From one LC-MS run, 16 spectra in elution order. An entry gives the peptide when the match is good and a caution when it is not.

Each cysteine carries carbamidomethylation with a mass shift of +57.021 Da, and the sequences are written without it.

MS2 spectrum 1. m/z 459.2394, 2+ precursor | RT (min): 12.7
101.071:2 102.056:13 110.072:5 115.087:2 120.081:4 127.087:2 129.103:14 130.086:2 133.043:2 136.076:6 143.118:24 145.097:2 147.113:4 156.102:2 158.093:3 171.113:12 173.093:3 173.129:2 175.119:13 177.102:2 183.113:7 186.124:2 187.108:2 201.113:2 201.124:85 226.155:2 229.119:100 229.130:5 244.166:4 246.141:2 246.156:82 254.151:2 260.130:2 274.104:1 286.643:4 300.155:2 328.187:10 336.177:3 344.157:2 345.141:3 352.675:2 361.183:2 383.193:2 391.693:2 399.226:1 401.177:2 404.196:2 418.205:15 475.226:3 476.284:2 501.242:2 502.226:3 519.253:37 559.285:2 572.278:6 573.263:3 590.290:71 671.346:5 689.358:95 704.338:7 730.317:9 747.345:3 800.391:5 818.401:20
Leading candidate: VEVADQTR (very low); EVVADQTR (very low)
Two adjacent residues could be the other way round.
Assigned peaks, taking the likeliest candidate:
101.071 2 imm(Q)
102.056 13 imm(E)
110.072 5 unknown
115.087 2 unknown
120.081 4 unknown
127.087 2 unknown
129.103 14 unknown
130.086 2 unknown
133.043 2 unknown
136.076 6 unknown
143.118 24 internal VA-CO
145.097 2 unknown
147.113 4 unknown
156.102 2 unknown
158.093 3 y1-NH3
171.113 12 internal VA
173.093 3 unknown
173.129 2 unknown
175.119 13 y1
177.102 2 unknown
183.113 7 unknown
186.124 2 unknown
187.108 2 unknown
201.113 2 unknown
201.124 85 a2
226.155 2 unknown
229.119 100 b2
229.130 5 unknown
244.166 4 unknown
246.141 2 unknown
246.156 82 unknown
254.151 2 unknown
260.130 2 y4(2+)
274.104 1 unknown
286.643 4 y5-H2O(2+)
300.155 2 internal EVA
328.187 10 b3
336.177 3 y6-H2O(2+)
344.157 2 unknown
345.141 3 internal DQT
352.675 2 unknown
361.183 2 unknown
383.193 2 unknown
391.693 2 unknown
399.226 1 b4
401.177 2 unknown
404.196 2 unknown
418.205 15 unknown
475.226 3 unknown
476.284 2 unknown
501.242 2 y4-H2O
502.226 3 y4-NH3
519.253 37 y4
559.285 2 unknown
572.278 6 y5-H2O
573.263 3 y5-NH3
590.290 71 y5
671.346 5 y6-H2O
689.358 95 y6
704.338 7 unknown
730.317 9 unknown
747.345 3 unknown
800.391 5 y7-H2O
818.401 20 y7

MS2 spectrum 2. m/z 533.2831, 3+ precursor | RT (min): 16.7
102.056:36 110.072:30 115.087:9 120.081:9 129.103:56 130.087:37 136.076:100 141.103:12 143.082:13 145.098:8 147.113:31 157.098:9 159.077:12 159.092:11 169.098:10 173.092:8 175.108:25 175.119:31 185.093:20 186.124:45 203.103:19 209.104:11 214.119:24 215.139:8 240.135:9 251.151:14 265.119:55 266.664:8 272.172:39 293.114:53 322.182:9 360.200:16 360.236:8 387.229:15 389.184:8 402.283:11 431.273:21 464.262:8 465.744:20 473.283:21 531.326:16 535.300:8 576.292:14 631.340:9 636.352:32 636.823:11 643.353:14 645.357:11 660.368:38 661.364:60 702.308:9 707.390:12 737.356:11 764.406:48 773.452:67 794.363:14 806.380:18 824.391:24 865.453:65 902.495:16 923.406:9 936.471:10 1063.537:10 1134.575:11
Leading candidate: unidentified

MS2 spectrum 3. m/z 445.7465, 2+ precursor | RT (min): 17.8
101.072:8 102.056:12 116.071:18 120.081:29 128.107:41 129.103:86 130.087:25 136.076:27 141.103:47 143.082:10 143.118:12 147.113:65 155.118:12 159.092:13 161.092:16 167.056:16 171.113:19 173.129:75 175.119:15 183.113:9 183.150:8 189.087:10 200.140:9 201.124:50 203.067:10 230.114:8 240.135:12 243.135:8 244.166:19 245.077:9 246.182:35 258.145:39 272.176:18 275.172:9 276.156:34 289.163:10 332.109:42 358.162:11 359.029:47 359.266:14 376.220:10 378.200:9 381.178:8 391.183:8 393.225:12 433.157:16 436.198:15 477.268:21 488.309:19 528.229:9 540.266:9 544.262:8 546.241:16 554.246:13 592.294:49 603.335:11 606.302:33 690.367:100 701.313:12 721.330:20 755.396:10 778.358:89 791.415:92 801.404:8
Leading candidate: VTSDELVK (high)
Monoisotopic mass: 889.4757 Da | Matched intensity: 43% | Bond coverage: 7 of 7 | Protein: Carboxylic ester hydrolase (LOC116299093, A0A6P8I6I9)
Assigned peaks:
101.072 8 unknown
102.056 12 imm(E)
116.071 18 unknown
120.081 29 unknown
128.107 41 unknown
129.103 86 y1-H2O
130.087 25 y1-NH3
136.076 27 unknown
141.103 47 unknown
143.082 10 unknown
143.118 12 unknown
147.113 65 y1
155.118 12 unknown
159.092 13 unknown
161.092 16 unknown
167.056 16 unknown
171.113 19 unknown
173.129 75 a2
175.119 15 unknown
183.113 9 b2-H2O
183.150 8 unknown
189.087 10 unknown
200.140 9 unknown
201.124 50 b2
203.067 10 unknown
230.114 8 unknown
240.135 12 unknown
243.135 8 unknown
244.166 19 unknown
245.077 9 unknown
246.182 35 y2
258.145 39 unknown
272.176 18 unknown
275.172 9 unknown
276.156 34 unknown
289.163 10 unknown
332.109 42 internal SDE
358.162 11 internal DEL
359.029 47 unknown
359.266 14 y3
376.220 10 unknown
378.200 9 unknown
381.178 8 unknown
391.183 8 unknown
393.225 12 unknown
433.157 16 internal TSDE
436.198 15 unknown
477.268 21 unknown
488.309 19 y4
528.229 9 unknown
540.266 9 unknown
544.262 8 unknown
546.241 16 unknown
554.246 13 unknown
592.294 49 unknown
603.335 11 y5
606.302 33 unknown
690.367 100 y6
701.313 12 unknown
721.330 20 unknown
755.396 10 unknown
778.358 89 unknown
791.415 92 y7
801.404 8 unknown

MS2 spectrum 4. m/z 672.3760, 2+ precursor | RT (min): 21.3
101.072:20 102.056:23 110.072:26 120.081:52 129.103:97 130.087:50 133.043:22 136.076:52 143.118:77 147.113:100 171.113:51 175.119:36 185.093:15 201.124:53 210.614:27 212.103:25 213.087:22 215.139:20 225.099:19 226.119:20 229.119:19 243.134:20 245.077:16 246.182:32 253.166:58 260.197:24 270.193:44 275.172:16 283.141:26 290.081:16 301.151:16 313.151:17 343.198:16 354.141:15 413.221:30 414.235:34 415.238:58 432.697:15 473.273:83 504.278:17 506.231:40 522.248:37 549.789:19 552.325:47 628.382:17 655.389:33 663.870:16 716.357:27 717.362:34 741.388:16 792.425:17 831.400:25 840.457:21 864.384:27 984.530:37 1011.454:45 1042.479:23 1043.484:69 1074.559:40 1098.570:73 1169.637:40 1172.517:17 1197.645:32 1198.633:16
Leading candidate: LRPGQPSTFNVK (fairly high)
Monoisotopic mass: 1342.7357 Da | Matched intensity: 38% | Bond coverage: 5 of 11 | Protein: Integrin beta (LOC116296725, A0A6P8I7I9)
Assigned peaks:
101.072 20 imm(Q)
102.056 23 unknown
110.072 26 unknown
120.081 52 imm(F)
129.103 97 y1-H2O
130.087 50 y1-NH3
133.043 22 unknown
136.076 52 unknown
143.118 77 unknown
147.113 100 y1
171.113 51 unknown
175.119 36 unknown
185.093 15 unknown
201.124 53 unknown
210.614 27 unknown
212.103 25 unknown
213.087 22 unknown
215.139 20 unknown
225.099 19 unknown
226.119 20 unknown
229.119 19 unknown
243.134 20 unknown
245.077 16 unknown
246.182 32 y2
253.166 58 b2-NH3
260.197 24 unknown
270.193 44 b2
275.172 16 unknown
283.141 26 internal PGQ
290.081 16 unknown
301.151 16 unknown
313.151 17 internal QPS
343.198 16 y3-NH3
354.141 15 unknown
413.221 30 unknown
414.235 34 unknown
415.238 58 unknown
432.697 15 unknown
473.273 83 unknown
504.278 17 unknown
506.231 40 unknown
522.248 37 unknown
549.789 19 b10(2+)
552.325 47 b5
628.382 17 unknown
655.389 33 unknown
663.870 16 unknown
716.357 27 unknown
717.362 34 unknown
741.388 16 unknown
792.425 17 y7
831.400 25 unknown
840.457 21 unknown
864.384 27 unknown
984.530 37 b9
1011.454 45 unknown
1042.479 23 unknown
1043.484 69 unknown
1074.559 40 y10
1098.570 73 b10
1169.637 40 a11
1172.517 17 unknown
1197.645 32 b11
1198.633 16 unknown

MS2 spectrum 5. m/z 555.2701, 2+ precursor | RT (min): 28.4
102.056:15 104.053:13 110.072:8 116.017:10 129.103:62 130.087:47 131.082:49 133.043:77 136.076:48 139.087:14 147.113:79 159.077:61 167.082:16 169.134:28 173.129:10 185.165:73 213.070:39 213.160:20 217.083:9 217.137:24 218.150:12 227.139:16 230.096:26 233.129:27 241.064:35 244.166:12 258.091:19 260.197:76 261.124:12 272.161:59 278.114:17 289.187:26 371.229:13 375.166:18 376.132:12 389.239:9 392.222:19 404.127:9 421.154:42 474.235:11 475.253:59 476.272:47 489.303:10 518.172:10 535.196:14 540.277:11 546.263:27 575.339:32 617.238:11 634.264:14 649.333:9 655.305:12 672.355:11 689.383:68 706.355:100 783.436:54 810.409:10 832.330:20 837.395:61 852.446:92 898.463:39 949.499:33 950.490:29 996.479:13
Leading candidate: no confident match

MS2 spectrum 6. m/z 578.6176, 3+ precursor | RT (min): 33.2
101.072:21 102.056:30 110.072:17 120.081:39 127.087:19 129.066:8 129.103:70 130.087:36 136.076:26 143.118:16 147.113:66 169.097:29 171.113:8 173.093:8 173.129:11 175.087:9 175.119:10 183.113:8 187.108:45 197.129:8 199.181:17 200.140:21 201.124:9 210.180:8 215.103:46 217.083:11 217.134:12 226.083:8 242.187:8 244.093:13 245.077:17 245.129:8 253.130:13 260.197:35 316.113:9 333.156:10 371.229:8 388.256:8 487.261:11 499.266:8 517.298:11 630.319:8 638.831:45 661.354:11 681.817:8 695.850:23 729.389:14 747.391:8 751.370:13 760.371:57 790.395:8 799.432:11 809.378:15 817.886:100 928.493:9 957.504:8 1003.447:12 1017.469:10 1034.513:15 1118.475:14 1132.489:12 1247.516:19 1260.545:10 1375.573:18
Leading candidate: no reliable match

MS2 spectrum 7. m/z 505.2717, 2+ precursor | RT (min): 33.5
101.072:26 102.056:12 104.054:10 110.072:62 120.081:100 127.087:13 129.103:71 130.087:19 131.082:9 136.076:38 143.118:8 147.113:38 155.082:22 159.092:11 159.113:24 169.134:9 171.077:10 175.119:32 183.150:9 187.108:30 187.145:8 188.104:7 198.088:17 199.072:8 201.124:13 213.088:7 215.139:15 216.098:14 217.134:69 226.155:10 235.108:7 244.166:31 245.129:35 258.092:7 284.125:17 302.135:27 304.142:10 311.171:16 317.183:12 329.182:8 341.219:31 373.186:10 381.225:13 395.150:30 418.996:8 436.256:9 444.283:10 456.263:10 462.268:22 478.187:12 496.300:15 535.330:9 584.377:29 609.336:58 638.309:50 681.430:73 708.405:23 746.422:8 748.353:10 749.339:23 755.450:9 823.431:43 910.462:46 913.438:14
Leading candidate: VSFVDSLSR (low)
Assigned peaks:
101.072 26 unknown
102.056 12 unknown
104.054 10 unknown
110.072 62 unknown
120.081 100 imm(F)
127.087 13 unknown
129.103 71 unknown
130.087 19 unknown
131.082 9 unknown
136.076 38 unknown
143.118 8 unknown
147.113 38 unknown
155.082 22 unknown
159.092 11 unknown
159.113 24 a2
169.134 9 unknown
171.077 10 unknown
175.119 32 y1
183.150 9 unknown
187.108 30 b2
187.145 8 unknown
188.104 7 unknown
198.088 17 unknown
199.072 8 unknown
201.124 13 unknown
213.088 7 unknown
215.139 15 unknown
216.098 14 unknown
217.134 69 unknown
226.155 10 unknown
235.108 7 unknown
244.166 31 unknown
245.129 35 unknown
258.092 7 unknown
284.125 17 internal VDS-H2O
302.135 27 internal VDS
304.142 10 unknown
311.171 16 unknown
317.183 12 unknown
329.182 8 unknown
341.219 31 unknown
373.186 10 unknown
381.225 13 unknown
395.150 30 unknown
418.996 8 unknown
436.256 9 unknown
444.283 10 unknown
456.263 10 unknown
462.268 22 y4
478.187 12 unknown
496.300 15 unknown
535.330 9 unknown
584.377 29 unknown
609.336 58 unknown
638.309 50 unknown
681.430 73 unknown
708.405 23 unknown
746.422 8 unknown
748.353 10 unknown
749.339 23 unknown
755.450 9 unknown
823.431 43 y7
910.462 46 y8
913.438 14 unknown

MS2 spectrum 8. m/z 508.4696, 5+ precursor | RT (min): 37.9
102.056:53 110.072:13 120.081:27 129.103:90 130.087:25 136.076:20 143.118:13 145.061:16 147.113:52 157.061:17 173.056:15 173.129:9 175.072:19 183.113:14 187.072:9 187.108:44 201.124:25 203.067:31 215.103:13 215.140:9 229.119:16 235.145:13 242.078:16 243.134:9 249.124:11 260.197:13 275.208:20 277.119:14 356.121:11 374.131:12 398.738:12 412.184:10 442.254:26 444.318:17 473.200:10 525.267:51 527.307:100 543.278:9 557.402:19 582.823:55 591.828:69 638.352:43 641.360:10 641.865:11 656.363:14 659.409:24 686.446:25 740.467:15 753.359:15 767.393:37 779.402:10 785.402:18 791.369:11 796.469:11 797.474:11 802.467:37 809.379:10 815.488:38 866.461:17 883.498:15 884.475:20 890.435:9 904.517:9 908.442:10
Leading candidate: no peptide assigned

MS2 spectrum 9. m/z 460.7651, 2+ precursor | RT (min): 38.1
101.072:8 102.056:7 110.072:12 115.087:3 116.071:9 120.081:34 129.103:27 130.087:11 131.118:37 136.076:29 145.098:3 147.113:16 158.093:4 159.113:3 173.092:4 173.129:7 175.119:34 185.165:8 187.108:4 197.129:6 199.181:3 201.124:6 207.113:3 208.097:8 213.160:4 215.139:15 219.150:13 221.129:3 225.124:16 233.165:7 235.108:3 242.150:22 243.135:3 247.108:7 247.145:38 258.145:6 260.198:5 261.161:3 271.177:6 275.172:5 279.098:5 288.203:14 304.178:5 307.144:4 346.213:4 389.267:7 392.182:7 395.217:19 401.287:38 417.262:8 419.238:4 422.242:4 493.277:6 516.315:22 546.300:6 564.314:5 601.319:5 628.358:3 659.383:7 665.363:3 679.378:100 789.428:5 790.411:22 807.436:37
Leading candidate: IQYDLIR (fairly high)
Monoisotopic mass: 919.5127 Da | Matched intensity: 50% | Bond coverage: 6 of 6 | Protein: Uncharacterized protein LOC116295652 (LOC116295652, A0A6P8I3K2)
Assigned peaks:
101.072 8 imm(Q)
102.056 7 unknown
110.072 12 unknown
115.087 3 unknown
116.071 9 unknown
120.081 34 unknown
129.103 27 unknown
130.087 11 unknown
131.118 37 unknown
136.076 29 imm(Y)
145.098 3 unknown
147.113 16 unknown
158.093 4 y1-NH3
159.113 3 unknown
173.092 4 unknown
173.129 7 unknown
175.119 34 y1
185.165 8 unknown
187.108 4 unknown
197.129 6 unknown
199.181 3 unknown
201.124 6 unknown
207.113 3 unknown
208.097 8 unknown
213.160 4 unknown
215.139 15 unknown
219.150 13 unknown
221.129 3 unknown
225.124 16 b2-NH3
233.165 7 unknown
235.108 3 unknown
242.150 22 b2
243.135 3 unknown
247.108 7 unknown
247.145 38 unknown
258.145 6 unknown
260.198 5 unknown
261.161 3 unknown
271.177 6 y2-NH3
275.172 5 unknown
279.098 5 internal YD
288.203 14 y2
304.178 5 unknown
307.144 4 unknown
346.213 4 unknown
389.267 7 unknown
392.182 7 internal YDL
395.217 19 y6-H2O(2+)
401.287 38 y3
417.262 8 unknown
419.238 4 unknown
422.242 4 unknown
493.277 6 unknown
516.315 22 y4
546.300 6 unknown
564.314 5 unknown
601.319 5 unknown
628.358 3 unknown
659.383 7 unknown
665.363 3 unknown
679.378 100 y5
789.428 5 y6-H2O
790.411 22 y6-NH3
807.436 37 y6

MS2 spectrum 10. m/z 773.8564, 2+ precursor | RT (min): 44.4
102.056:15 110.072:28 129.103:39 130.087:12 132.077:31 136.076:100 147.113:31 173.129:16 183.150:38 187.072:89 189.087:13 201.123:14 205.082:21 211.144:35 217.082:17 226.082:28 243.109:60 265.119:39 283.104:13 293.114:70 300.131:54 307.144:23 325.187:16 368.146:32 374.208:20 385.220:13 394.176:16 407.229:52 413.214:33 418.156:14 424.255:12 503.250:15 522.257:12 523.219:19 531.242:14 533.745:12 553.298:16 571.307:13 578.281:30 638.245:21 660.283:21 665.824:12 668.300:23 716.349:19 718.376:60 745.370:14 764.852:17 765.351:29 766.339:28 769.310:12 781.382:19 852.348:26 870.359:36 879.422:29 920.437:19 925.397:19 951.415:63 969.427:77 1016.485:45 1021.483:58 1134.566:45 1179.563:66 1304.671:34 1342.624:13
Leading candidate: not identified

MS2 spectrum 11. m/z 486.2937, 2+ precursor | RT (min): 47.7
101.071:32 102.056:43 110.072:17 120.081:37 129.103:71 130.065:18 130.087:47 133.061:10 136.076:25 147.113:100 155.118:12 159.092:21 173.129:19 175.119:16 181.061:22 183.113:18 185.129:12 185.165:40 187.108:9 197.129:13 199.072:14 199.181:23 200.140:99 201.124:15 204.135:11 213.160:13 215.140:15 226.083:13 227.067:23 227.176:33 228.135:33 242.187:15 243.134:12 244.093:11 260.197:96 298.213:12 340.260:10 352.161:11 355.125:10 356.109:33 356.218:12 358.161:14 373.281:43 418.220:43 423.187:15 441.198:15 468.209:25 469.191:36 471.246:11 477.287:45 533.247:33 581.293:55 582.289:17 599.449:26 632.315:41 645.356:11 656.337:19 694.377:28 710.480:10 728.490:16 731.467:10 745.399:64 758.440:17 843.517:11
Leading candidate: AGDEIILLK (fairly high)
Monoisotopic mass: 970.5699 Da | Matched intensity: 44% | Bond coverage: 6 of 8 | Protein: SH3 domain-containing protein 19-like (LOC116292033, A0A6P8HR69)
Assigned peaks:
101.071 32 a2
102.056 43 imm(E)
110.072 17 unknown
120.081 37 unknown
129.103 71 y1-H2O
130.065 18 unknown
130.087 47 y1-NH3
133.061 10 unknown
136.076 25 unknown
147.113 100 y1
155.118 12 unknown
159.092 21 unknown
173.129 19 unknown
175.119 16 unknown
181.061 22 unknown
183.113 18 unknown
185.129 12 unknown
185.165 40 unknown
187.108 9 unknown
197.129 13 unknown
199.072 14 unknown
199.181 23 unknown
200.140 99 unknown
201.124 15 unknown
204.135 11 unknown
213.160 13 unknown
215.140 15 unknown
226.083 13 b3-H2O
227.067 23 unknown
227.176 33 unknown
228.135 33 unknown
242.187 15 y2-H2O
243.134 12 unknown
244.093 11 b3
260.197 96 y2
298.213 12 unknown
340.260 10 internal IIL
352.161 11 unknown
355.125 10 b4-H2O
356.109 33 unknown
356.218 12 internal EII
358.161 14 internal DEI
373.281 43 y3
418.220 43 unknown
423.187 15 unknown
441.198 15 unknown
468.209 25 b5-H2O
469.191 36 unknown
471.246 11 internal DEII
477.287 45 p-H2O(2+)
533.247 33 unknown
581.293 55 b6-H2O
582.289 17 unknown
599.449 26 y5
632.315 41 unknown
645.356 11 unknown
656.337 19 unknown
694.377 28 b7-H2O
710.480 10 y6-H2O
728.490 16 y6
731.467 10 unknown
745.399 64 unknown
758.440 17 unknown
843.517 11 y7

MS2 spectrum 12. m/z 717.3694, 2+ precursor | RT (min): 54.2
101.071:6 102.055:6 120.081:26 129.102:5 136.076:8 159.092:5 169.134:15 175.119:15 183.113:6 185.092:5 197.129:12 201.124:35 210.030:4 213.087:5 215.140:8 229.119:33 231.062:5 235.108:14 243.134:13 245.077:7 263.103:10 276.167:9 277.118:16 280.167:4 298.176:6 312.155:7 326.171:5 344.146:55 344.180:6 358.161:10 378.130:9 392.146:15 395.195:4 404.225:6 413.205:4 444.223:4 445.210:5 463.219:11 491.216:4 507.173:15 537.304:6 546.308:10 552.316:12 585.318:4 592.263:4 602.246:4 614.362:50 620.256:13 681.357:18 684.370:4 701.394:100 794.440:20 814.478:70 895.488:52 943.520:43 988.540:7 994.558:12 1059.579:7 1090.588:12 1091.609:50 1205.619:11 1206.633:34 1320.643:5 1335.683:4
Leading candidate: no reliable match

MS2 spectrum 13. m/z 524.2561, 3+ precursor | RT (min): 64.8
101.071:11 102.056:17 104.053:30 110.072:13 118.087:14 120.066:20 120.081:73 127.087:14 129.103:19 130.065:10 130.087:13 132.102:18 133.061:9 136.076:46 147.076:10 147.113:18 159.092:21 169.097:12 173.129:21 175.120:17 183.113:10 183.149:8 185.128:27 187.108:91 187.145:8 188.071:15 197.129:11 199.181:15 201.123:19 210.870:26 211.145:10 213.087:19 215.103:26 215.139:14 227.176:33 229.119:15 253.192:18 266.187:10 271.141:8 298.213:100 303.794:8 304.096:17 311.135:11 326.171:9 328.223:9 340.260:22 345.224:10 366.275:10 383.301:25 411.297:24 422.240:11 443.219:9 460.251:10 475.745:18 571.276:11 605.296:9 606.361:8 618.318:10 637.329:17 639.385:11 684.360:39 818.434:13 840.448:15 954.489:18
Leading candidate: DVMGDVNGVLQHMR (fairly high)
Monoisotopic mass: 1569.7392 Da | Matched intensity: 25% | Bond coverage: 7 of 13 | Protein: Glucose-6-phosphate isomerase (LOC116289815, A0A6P8HIW4)
Assigned peaks:
101.071 11 imm(Q)
102.056 17 unknown
104.053 30 imm(M)
110.072 13 imm(H)
118.087 14 unknown
120.066 20 unknown
120.081 73 unknown
127.087 14 unknown
129.103 19 unknown
130.065 10 unknown
130.087 13 unknown
132.102 18 unknown
133.061 9 unknown
136.076 46 unknown
147.076 10 unknown
147.113 18 unknown
159.092 21 unknown
169.097 12 unknown
173.129 21 unknown
175.120 17 y1
183.113 10 unknown
183.149 8 unknown
185.128 27 unknown
187.108 91 a2
187.145 8 unknown
188.071 15 unknown
197.129 11 unknown
199.181 15 unknown
201.123 19 unknown
210.870 26 unknown
211.145 10 unknown
213.087 19 unknown
215.103 26 b2
215.139 14 unknown
227.176 33 unknown
229.119 15 unknown
253.192 18 unknown
266.187 10 unknown
271.141 8 internal VNG
298.213 100 unknown
303.794 8 unknown
304.096 17 internal MGD
311.135 11 unknown
326.171 9 unknown
328.223 9 unknown
340.260 22 unknown
345.224 10 unknown
366.275 10 unknown
383.301 25 unknown
411.297 24 unknown
422.240 11 unknown
443.219 9 y3
460.251 10 unknown
475.745 18 unknown
571.276 11 y4
605.296 9 unknown
606.361 8 unknown
618.318 10 unknown
637.329 17 unknown
639.385 11 unknown
684.360 39 y5
818.434 13 unknown
840.448 15 y7
954.489 18 y8

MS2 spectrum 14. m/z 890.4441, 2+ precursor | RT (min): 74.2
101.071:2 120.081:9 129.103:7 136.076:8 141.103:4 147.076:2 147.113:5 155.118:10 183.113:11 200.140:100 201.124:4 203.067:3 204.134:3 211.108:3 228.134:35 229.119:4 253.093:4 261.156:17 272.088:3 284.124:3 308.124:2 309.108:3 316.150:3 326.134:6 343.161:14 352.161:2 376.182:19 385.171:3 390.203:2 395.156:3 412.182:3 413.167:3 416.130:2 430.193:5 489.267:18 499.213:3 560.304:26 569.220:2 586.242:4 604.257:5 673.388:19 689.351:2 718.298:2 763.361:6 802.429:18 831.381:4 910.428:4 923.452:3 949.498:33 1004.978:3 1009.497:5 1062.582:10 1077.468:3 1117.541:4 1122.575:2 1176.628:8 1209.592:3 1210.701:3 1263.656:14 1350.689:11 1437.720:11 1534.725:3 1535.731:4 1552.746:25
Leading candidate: no peptide assigned

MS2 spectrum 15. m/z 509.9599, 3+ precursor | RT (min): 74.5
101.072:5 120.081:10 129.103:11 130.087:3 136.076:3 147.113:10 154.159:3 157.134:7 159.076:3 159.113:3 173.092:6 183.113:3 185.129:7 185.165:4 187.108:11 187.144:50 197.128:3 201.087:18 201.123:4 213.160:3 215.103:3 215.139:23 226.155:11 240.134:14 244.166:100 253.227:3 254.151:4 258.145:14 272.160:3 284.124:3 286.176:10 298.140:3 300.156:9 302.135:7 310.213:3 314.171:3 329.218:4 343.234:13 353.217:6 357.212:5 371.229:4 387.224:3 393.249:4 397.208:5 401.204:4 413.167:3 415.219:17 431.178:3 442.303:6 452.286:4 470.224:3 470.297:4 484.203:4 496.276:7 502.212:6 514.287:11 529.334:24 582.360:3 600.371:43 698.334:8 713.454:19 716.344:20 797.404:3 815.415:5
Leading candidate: not identified

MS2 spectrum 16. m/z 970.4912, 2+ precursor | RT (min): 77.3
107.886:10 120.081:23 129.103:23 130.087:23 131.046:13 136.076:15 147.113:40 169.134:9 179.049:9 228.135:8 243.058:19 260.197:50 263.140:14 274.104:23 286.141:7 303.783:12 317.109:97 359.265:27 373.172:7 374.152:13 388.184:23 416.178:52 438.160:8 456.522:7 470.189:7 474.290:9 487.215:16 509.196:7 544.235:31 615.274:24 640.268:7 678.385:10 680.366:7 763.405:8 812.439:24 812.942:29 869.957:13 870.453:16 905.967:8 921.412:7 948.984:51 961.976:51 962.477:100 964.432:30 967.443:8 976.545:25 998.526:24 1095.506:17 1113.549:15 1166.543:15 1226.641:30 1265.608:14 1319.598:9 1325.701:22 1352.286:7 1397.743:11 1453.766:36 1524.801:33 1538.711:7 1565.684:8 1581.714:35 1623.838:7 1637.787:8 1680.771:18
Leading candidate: not identified

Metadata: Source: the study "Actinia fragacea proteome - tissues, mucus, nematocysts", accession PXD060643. The sample was prepared from Actinia fragacea. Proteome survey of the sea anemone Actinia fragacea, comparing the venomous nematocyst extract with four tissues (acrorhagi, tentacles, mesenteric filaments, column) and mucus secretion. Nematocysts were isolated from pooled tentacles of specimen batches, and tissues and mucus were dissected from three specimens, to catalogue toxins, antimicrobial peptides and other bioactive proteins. The digest was prepared with trypsin. Acquisition: HCD on Q Exactive HF.